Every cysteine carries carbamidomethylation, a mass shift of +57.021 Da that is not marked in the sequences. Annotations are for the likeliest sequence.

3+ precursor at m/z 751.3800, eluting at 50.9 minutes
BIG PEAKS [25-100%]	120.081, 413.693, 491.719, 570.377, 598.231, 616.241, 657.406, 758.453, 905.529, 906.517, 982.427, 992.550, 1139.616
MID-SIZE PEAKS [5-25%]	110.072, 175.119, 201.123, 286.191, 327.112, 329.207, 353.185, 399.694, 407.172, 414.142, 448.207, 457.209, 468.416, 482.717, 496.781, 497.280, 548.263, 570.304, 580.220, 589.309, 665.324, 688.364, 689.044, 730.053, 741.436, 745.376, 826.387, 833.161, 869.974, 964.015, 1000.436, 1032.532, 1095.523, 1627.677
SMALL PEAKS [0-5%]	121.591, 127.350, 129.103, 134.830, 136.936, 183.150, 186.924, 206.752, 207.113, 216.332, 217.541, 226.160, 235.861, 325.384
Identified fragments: 175.119 y1 +R; 570.377 y5; 657.406 y6 +S; 329.207 y6(2+); 758.453 y7 +T; 905.529 y8 +F; 992.550 y9 +S; 496.781 y9(2+); 1139.616 y10 +F; 327.112 b2 +(+42.01)-M(+15.99)H; 414.142 b3 +S; 616.241 b5 +TT; 826.387 b7 +PI; 413.693 b7(2+); 457.209 b8(2+) +S; 1000.436 b9 +S; 286.191 y2-NH3; 741.436 y7-NH3; 598.231 b5-H2O; 448.207 b8-H2O(2+); 982.427 b9-H2O; 491.719 b9-H2O(2+); 1095.523 b10-H2O; 548.263 b10-H2O(2+); 730.053 precursor-CH4SO(3+); 745.376 precursor-H2O(3+); 201.123 internal IS; 110.072 imm H; 120.081 imm F; 497.280 y9(2+) isotope
Potential peptides:
* (+42.01)-M(+15.99)HSTTPISSLFSFTSPAVKR (prob. 0.90)
Modifications: acetylation on the N-terminus and oxidation on M1
Formula: C100H158N26O31S
Error: -5.6 ppm
Share of listed intensity explained: 78%
Source protein: Mothers against decapentaplegic homolog 9 (SMAD9, O15198)
Protein positions: 1-20
Organism: Homo sapiens
Observed mass: 2251.118 Da

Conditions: Sample origin: Homo sapiens. Digestion: trypsin. Tandem mass spectra were obtained by HCD.